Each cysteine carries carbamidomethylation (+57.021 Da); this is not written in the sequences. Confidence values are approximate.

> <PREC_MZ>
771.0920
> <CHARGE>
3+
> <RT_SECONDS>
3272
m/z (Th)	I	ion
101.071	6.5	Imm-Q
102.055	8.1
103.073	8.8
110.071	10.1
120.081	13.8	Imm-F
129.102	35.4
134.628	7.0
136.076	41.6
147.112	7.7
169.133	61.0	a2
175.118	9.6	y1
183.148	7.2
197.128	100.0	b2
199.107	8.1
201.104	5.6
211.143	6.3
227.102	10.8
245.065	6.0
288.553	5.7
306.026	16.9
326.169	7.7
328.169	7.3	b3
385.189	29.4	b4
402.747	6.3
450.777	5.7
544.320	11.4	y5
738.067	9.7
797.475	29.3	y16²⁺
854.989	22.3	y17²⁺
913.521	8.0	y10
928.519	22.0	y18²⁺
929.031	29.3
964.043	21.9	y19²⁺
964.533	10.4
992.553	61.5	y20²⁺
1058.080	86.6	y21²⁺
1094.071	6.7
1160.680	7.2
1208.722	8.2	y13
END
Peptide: (+26)-VAMGAFDKTRPVVAAGAVGLAQR (prob. 0.35)

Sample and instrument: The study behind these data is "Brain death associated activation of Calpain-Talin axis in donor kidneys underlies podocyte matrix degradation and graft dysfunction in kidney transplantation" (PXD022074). Sample: Homo sapiens. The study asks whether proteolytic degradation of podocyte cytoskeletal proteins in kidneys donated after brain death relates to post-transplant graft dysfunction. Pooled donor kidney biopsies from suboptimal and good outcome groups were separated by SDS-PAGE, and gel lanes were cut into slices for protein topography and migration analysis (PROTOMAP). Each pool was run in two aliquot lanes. The sample: run type: fraction series; material: kidney cortex biopsy, pooled; fraction: gel slice 15. Digestion of the proteins employed trypsin. Instrument used: Q Exactive HF.